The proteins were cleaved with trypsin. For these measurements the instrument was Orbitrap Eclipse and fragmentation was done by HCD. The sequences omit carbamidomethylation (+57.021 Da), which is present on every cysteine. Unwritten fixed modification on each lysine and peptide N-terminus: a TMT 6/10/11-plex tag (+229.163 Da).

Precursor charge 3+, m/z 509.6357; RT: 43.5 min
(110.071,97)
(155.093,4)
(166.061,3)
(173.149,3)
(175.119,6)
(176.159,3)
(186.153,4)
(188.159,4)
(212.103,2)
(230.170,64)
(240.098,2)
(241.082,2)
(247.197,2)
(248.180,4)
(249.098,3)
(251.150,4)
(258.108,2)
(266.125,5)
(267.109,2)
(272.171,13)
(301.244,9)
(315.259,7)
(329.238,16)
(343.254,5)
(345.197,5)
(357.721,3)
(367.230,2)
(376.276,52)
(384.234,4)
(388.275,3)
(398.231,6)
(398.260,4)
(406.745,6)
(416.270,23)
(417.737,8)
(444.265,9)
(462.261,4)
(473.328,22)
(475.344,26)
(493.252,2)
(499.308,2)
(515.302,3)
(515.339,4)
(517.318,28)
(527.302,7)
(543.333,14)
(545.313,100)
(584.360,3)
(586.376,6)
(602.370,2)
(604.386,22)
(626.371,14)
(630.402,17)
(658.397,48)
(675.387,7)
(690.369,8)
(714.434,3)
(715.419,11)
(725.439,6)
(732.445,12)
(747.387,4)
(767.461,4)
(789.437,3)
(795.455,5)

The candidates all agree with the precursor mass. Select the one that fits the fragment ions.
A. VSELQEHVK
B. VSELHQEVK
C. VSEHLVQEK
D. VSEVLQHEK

Result: B, VSELHQEVK.

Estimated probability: 0.99
Annotated peaks: 545.31 b3, 110.07 immonium H, 230.17 cleaved tag, 376.28 y1, 658.40 b4, 517.32 a3, 475.34 y2, 416.27 b2, 604.39 y3, 630.40 a4, 329.24 b1, 732.45 y4, 715.42 y4-17, 301.24 a1, 527.30 b3-18, 586.38 y3-18, 398.23 b5^2, 266.13 int. HQ, 795.46 b5, 767.46 a5, 251.15 int. LH, 462.26 b6^2, 398.26 b2-18, 714.43 y4-18, 388.28 a2, 357.72 y4-18^2, 240.10 int. QE-18, 258.11 int. QE